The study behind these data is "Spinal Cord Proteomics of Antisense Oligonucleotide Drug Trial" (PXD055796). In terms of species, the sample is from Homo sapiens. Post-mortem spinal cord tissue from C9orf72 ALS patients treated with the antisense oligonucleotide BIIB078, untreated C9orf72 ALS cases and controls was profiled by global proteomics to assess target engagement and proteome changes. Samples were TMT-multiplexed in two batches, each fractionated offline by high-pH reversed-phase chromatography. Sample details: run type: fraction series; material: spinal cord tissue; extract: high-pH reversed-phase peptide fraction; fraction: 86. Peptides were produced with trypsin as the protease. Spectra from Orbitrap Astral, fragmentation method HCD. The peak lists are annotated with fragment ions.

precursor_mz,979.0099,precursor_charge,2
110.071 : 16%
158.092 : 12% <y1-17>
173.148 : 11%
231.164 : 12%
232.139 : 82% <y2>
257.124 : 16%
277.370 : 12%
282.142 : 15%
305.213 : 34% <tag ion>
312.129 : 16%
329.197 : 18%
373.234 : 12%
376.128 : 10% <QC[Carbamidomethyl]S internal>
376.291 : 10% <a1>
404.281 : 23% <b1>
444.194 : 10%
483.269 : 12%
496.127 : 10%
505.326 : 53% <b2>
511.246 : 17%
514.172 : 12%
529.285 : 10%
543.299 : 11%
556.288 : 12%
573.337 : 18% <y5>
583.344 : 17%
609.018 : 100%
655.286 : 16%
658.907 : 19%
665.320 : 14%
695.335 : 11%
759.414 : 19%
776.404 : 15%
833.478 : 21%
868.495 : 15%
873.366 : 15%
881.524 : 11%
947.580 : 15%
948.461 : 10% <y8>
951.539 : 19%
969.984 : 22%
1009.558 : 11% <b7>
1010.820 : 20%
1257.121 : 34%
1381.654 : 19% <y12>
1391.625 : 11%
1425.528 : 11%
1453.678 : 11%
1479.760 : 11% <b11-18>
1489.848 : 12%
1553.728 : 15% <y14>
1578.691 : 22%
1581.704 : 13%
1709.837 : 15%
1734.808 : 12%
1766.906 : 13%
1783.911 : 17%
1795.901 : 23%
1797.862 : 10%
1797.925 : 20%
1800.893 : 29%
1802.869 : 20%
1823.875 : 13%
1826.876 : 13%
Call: [TMTpro]-VTATGFQQC[Carbamidomethyl]SLIDGR (0.90)
PTMs: a TMTpro tag on the N-terminus and carbamidomethylation on C9
Calculated mass: 1956.0060 Da
Share of listed intensity explained: 26%
Cleavages seen: 6 of 14
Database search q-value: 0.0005
From protein: Delta and Notch-like epidermal growth factor-related receptor (DNER, Q8NFT8)
Order not shown by the fragments: T4-Q7, Q8-S10, L11-D13, G14-R15